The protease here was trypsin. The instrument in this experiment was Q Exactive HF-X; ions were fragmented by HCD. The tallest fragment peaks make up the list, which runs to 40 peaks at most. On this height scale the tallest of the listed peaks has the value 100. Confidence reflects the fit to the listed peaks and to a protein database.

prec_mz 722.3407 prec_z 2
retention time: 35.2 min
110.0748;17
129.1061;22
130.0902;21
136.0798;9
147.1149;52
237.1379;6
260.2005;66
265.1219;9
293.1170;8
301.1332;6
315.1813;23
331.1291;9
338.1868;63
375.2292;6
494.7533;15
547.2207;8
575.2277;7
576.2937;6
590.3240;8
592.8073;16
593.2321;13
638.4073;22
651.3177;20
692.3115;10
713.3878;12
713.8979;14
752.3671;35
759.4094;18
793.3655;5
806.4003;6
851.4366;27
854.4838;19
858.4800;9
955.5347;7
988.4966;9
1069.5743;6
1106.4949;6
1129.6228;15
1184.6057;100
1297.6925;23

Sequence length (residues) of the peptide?
Its length is 11 residues.

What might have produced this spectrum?
EYYHVTPTDYR
ID confidence: 99%
Other possibilities: none in contention

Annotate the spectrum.
110.0748: imm. H, 136.0798: imm. Y, 265.1219: a2, 293.1170: b2, 338.1868: y2, 494.7533: y8 2+, 575.2277: b4-H2O, 651.3177: y5, 692.3115: b5, 752.3671: y6, 793.3655: b6, 851.4366: y7, 988.4966: y8, 1106.4949: b9
Likely co-fragmented peptide: GTRPLISETNDIK, 2+, precursor 722.40. Ions: 147.1149: y1, 260.2005: y2, 315.1813: b3, 375.2292: y3, 590.3240: y5, 638.4073: b6, 806.4003: y7, 854.4838: b8, 955.5347: b9, 1069.5743: b10, 1129.6228: y10, 1184.6057: b11, 1297.6925: b12